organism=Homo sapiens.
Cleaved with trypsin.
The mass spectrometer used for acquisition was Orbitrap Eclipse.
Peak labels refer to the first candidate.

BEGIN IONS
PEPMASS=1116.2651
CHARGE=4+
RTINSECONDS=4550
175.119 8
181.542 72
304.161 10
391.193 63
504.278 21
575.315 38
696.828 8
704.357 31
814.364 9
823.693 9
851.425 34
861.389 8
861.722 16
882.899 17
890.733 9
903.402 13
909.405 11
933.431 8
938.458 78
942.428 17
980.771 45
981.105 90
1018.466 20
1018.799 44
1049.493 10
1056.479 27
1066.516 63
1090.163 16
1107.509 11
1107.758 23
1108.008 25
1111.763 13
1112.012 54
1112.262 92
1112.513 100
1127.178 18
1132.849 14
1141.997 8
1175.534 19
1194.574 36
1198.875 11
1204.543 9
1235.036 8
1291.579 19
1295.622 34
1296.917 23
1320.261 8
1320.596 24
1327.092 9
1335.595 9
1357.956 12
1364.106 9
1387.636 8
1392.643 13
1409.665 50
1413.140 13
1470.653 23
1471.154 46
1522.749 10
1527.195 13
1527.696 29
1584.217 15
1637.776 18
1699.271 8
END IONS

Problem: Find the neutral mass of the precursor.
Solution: M = (m/z − 1.00728) × 4 = 4461.031 Da.

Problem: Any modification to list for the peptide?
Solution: Reportable modification: yes; cyclisation to pyroglutamate on the N-terminus, oxidation on M7 and carbamidomethylation on C20.

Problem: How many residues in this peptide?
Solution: Its length is 39 residues.

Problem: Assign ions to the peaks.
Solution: 175.119 is y1; 304.161 is y2; 391.193 is y3; 504.278 is y4; 575.315 is y5; 696.828 is y12-NH3^2+; 704.357 is y6; 814.364 is b14^2+; 823.693 is b21^3+; 851.425 is y7; 861.389 is b22^3+; 861.722 is b22^3+ iso1; 882.899 is b15^2+; 909.405 is b24^3+; 938.458 is y8; 942.428 is b25^3+; 980.771 is b26^3+; 981.105 is b26^3+ iso1; 1018.466 is b27^3+; 1018.799 is b27^3+ iso1; 1049.493 is y9-NH3; 1056.479 is b28^3+; 1066.516 is y9; 1090.163 is b29^3+; 1111.763 is prec-H2O^4+; 1112.012 is prec-NH3^4+; 1112.262 is prec-NH3^4+ iso1; 1112.513 is prec-NH3^4+ iso2; 1132.849 is b30^3+; 1141.997 is b20^2+; 1175.534 is b31^3+; 1194.574 is y10; 1204.543 is b32^3+; 1235.036 is b21^2+; 1291.579 is b22^2+; 1295.622 is y11; 1320.261 is b35^3+; 1320.596 is b35^3+ iso1; 1357.956 is b36^3+; 1392.643 is y12-NH3; 1409.665 is y12; 1413.140 is b25^2+; 1470.653 is b26^2+; 1471.154 is b26^2+ iso1; 1522.749 is y13; 1527.195 is b27^2+; 1527.696 is b27^2+ iso1; 1584.217 is b28^2+; 1637.776 is y14

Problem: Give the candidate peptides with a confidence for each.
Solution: (-17.03)-QTGRPEM(+15.99)VVGWYHSHPGFGC(+57.02)WLSGVDINTQQSFEALSER - firm

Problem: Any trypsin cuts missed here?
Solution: None.

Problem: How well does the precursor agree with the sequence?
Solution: We calculate m/z 1116.2656, so the error is -0.4 ppm.

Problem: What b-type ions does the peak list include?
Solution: b14, b15, b20, b21, b22, b24, b25, b26, b27, b28, b29, b30, b31, b32, b35 and b36.

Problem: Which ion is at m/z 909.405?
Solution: m/z 909.405 represents b24^3+, namely the first 24 residues (QTGRPEMVVGWYHSHPGFGCWLSG), charge 3+.